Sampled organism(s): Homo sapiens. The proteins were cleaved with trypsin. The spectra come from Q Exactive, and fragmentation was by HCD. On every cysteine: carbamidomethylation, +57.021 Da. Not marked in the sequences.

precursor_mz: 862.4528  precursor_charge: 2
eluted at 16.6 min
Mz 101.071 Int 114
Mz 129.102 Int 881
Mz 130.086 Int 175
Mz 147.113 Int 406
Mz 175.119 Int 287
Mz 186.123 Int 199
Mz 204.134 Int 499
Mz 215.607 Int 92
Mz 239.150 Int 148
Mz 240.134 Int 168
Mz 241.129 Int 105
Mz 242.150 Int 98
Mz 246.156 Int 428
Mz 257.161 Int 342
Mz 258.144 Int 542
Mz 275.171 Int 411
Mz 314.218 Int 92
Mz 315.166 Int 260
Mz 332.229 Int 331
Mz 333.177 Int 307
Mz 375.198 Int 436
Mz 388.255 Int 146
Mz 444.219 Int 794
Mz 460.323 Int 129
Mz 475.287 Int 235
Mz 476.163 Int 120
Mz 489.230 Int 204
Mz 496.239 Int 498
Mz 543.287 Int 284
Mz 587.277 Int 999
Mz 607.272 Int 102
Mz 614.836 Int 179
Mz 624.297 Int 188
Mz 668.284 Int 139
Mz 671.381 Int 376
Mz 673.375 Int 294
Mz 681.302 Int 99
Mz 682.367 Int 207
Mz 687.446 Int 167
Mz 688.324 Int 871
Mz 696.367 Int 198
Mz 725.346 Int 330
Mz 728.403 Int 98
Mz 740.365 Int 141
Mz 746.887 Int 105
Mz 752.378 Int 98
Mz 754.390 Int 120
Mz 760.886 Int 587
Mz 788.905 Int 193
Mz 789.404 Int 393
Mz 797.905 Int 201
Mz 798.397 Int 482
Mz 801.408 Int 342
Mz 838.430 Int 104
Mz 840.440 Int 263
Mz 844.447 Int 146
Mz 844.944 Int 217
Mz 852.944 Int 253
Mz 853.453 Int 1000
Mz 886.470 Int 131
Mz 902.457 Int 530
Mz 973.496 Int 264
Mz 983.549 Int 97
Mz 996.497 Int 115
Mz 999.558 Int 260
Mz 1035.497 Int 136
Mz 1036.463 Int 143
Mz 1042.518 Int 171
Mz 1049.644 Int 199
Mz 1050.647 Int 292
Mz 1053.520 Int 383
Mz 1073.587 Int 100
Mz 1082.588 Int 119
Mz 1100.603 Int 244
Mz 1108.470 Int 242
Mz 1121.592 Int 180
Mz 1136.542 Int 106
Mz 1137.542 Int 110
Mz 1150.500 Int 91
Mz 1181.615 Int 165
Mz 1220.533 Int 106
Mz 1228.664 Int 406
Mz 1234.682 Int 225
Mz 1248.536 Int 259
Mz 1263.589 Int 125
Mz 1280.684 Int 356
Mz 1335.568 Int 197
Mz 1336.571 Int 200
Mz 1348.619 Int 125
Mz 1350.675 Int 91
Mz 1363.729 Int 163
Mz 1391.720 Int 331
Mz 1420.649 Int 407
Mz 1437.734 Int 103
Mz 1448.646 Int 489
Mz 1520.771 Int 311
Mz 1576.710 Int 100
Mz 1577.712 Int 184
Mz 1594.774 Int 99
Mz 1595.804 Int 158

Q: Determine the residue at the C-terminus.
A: Lysine, K.

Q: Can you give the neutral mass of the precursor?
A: The calculation (m/z − 1.00728) × 2 returns 1722.891 Da.

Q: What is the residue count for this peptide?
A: 16 residues in total.

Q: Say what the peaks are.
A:
- 101.071: immonium Q
- 129.102: y_1-H2O
- 130.086: y_1-NH3
- 147.113: y_1
- 186.123: y_2-H2O
- 204.134: y_2
- 241.129: b_2-NH3
- 315.166: y_3-H2O
- 333.177: y_3
- 444.219: b_4
- 496.239: y_4
- 543.287: b_5
- 607.272: y_5-NH3
- 614.836: b_12^2+
- 624.297: y_5
- 671.381: b_6
- 696.367: b_13^2+
- 725.346: y_6
- 728.403: b_7
- 752.378: b_14-NH3^2+
- 760.886: b_14^2+
- 789.404: b_15^2+
- 838.430: y_7
- 853.453: p-H2O^2+
- 886.470: b_9
- 996.497: y_9
- 999.558: b_10
- 1053.520: y_10
- 1082.588: b_11-H2O
- 1100.603: b_11
- 1181.615: y_11
- 1228.664: b_12
- 1280.684: y_12
- 1363.729: a_13
- 1391.720: b_13
- 1520.771: b_14

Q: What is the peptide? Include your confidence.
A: TRADVKGGTLTQYEGK (confident)

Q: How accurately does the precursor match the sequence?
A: The computed m/z is 862.4523; the error is therefore +0.6 ppm.

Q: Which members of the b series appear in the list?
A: b4, b5, b6, b7, b9, b10, b11, b12, b13, b14 and b15.

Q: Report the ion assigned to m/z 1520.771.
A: mz=1520.771; ion=b_14; description=the first 14 residues (TRADVKGGTLTQYE), charge 1+

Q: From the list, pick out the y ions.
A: y1, y2, y3, y4, y5, y6, y7, y9, y10, y11 and y12.